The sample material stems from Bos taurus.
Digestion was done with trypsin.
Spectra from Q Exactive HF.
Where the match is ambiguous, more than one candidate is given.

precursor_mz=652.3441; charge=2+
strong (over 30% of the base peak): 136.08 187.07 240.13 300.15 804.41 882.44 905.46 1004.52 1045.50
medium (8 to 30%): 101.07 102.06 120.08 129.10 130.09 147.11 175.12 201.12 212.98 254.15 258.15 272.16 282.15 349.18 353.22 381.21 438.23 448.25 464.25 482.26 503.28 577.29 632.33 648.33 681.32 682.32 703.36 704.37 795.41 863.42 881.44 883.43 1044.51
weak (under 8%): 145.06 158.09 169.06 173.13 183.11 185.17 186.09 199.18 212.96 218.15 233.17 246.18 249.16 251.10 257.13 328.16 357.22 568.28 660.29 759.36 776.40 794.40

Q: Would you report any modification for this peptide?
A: No, none.

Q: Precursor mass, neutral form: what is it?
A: It comes to 1302.674 Da, via (m/z − 1.00728) × 2.

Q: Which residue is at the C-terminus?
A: Lysine, symbol K.

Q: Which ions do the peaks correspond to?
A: y1 +K = 147.11; y2 +V = 246.18; y4 +QE = 503.28; y5 +E = 632.33; y6 +A = 703.36; y7 +T = 804.41; y8 +T = 905.46; y9 +V = 1004.52; b2 +EG = 187.07; b3 +I = 300.15; y1-H2O = 129.10; y1-NH3 = 130.09; y3-H2O = 357.22; b2-H2O = 169.06; b3-H2O = 282.15; b4-H2O = 381.21; b5-H2O = 482.26; a1 = 102.06; a3 = 272.16; int VT-CO = 173.13; int VT-H2O = 183.11; int VT = 201.12; immonium Q = 101.07

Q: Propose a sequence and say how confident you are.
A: EGIVTTAEQEVK (prob. 90%)
Further peaks fit a co-eluting peptide: GSIYSLNEGYAK (2+, m/z 651.32): b2 = 145.06; y2 = 218.15; b3 = 258.15; y4 = 438.23; y6 = 681.32; y7 = 794.40; y8 = 881.44